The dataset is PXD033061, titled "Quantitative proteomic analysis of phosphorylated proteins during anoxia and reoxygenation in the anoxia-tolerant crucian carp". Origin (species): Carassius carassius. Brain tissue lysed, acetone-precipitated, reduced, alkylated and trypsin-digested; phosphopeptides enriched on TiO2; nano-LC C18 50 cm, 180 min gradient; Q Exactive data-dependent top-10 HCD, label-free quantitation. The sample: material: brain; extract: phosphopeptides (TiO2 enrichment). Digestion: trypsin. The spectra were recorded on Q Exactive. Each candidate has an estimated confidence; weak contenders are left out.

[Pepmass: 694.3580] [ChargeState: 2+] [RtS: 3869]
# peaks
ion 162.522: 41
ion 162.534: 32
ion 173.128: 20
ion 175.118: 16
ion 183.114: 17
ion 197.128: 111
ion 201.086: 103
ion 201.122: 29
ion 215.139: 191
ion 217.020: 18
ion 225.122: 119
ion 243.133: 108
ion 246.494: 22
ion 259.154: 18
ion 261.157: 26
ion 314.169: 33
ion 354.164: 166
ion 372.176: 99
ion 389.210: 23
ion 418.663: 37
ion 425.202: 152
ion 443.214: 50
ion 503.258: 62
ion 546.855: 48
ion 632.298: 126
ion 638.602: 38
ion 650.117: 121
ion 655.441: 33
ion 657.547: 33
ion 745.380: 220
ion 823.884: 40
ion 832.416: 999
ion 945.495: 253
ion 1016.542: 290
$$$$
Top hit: ELEALSLENQGGK
Est. probability: 0.99
Also possible: none close
Mass error: +1.7 ppm
Matched intensity: 84%
Cleavages seen: 9 of 12
Protein match: Eukaryotic translation initiation factor 5B (LOC113064869, A0A6P6M534)
Location: 59-71
Annotation: 173.128 is int(LS-CO) | 183.114 is int(LS-H2O) | 201.086 is int(EA) | 201.122 is int(LS) | 215.139 is a2 | 225.122 is b2-H2O | 243.133 is b2 | 261.157 is y3 | 314.169 is int(LEA) | 354.164 is b3-H2O | 372.176 is b3 | 389.210 is y4 | 425.202 is b4-H2O | 443.214 is b4 | 503.258 is y5 | 632.298 is y6 | 745.380 is y7 | 832.416 is y8 | 945.495 is y9 | 1016.542 is y10